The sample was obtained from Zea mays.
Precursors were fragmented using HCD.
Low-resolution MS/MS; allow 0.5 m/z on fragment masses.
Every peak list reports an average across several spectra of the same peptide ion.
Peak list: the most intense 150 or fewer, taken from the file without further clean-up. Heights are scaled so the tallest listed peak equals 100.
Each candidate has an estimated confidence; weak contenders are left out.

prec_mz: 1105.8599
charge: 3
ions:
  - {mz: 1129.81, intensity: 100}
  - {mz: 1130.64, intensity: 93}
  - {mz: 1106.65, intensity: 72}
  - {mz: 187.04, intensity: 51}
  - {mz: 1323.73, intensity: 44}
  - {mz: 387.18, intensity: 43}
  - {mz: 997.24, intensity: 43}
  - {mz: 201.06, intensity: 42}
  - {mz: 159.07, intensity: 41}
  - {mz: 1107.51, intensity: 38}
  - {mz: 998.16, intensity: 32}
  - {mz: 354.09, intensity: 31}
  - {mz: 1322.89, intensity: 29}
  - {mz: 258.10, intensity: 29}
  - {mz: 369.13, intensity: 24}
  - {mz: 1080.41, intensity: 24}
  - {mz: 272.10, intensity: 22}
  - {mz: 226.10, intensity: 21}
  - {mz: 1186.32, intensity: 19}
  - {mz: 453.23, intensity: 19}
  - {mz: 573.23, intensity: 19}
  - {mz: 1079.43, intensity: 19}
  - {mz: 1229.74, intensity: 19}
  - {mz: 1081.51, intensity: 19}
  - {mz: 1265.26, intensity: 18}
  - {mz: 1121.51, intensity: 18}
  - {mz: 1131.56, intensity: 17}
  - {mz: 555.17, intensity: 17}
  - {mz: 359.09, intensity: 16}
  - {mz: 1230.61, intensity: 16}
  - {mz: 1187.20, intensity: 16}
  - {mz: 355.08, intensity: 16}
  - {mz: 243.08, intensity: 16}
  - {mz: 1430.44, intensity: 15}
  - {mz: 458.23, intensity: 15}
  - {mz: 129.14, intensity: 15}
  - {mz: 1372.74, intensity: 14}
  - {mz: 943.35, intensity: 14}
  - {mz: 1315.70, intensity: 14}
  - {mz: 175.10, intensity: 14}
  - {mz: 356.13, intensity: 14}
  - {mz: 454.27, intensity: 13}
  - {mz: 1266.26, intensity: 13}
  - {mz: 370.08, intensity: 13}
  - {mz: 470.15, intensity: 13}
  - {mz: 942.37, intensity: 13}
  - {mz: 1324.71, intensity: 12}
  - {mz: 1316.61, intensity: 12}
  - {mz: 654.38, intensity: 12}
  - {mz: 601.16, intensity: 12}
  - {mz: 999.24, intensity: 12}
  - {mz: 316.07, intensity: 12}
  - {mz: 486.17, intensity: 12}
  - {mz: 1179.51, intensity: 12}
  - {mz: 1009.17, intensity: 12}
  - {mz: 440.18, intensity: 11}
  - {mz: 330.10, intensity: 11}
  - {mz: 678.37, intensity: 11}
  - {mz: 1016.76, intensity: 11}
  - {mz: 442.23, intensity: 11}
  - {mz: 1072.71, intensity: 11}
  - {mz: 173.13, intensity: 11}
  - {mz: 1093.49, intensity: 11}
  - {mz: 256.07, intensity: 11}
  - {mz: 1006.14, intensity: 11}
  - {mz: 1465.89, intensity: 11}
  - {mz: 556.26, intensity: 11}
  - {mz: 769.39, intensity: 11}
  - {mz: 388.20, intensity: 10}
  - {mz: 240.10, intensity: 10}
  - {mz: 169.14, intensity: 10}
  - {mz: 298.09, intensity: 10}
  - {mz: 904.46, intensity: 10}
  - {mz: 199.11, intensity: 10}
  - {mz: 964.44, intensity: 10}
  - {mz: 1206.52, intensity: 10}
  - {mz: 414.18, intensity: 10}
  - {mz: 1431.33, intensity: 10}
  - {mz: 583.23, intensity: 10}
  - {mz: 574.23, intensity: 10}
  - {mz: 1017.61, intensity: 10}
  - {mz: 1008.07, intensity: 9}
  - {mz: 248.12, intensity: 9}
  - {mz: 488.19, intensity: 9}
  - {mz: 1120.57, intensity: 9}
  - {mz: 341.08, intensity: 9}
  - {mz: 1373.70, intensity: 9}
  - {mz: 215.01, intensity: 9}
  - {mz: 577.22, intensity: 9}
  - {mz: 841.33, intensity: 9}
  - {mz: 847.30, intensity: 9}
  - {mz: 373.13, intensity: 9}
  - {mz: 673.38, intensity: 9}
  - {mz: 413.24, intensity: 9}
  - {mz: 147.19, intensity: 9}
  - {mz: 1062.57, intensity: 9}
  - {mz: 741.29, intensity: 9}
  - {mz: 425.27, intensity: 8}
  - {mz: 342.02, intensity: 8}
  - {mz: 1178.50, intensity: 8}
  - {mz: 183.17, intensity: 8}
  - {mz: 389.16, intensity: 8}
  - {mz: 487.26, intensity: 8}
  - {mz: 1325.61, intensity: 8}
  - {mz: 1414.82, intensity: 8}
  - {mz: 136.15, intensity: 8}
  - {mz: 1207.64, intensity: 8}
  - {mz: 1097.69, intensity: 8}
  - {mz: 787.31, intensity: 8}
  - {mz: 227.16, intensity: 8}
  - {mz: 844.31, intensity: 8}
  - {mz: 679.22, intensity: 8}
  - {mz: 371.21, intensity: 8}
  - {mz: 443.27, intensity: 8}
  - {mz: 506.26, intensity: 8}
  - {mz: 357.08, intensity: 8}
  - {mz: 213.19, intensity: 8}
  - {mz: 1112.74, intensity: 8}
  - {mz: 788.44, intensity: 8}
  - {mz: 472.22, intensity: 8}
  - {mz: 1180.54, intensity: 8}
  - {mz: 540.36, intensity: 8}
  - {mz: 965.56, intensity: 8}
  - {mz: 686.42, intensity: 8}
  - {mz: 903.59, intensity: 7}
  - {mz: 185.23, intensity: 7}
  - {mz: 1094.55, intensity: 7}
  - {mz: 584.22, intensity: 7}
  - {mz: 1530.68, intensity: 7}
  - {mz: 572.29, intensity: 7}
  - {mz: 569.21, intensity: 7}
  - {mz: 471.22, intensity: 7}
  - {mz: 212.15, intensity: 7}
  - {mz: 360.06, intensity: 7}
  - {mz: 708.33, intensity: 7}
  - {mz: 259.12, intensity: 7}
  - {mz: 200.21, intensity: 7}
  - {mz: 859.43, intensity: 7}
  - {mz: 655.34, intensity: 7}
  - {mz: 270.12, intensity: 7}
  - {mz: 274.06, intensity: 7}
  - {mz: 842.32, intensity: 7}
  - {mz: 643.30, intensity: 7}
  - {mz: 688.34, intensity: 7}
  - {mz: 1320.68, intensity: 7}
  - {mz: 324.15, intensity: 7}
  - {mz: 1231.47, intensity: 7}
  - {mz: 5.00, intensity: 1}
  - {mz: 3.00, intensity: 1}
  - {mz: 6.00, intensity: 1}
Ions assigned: 147.19 y1, 248.12 y2, 506.26 y4, 577.22 y5, 678.37 y6, 841.33 y7, 942.37 y8, 1079.43 y9, 540.36 y9(2+), 1178.50 y10, 1315.70 y11, 903.59 y15(2+), 1129.81 y19(2+), 1186.32 y20(2+), 1229.74 y21(2+), 1265.26 y22(2+), 1322.89 y23(2+), 187.04 b2, 258.10 b3, 387.18 b4, 458.23 b5, 573.23 b6, 787.31 b8, 488.19 y4-H2O, 240.10 b3-H2O, 369.13 b4-H2O, 440.18 b5-H2O, 555.17 b6-H2O, 159.07 a2, 136.15 immonium Y, 388.20 b4+i, 574.23 b6+i, 1316.61 y11+i
Assignment: SVAEADVDASLPQQVFEDVHVHTYTAEETK
Est. probability: 0.99
Theoretical neutral mass: 3314.5579 Da; Share of listed intensity explained: 30%; Residues the ladder does not order: S1-V2, P12-V15, F16-V19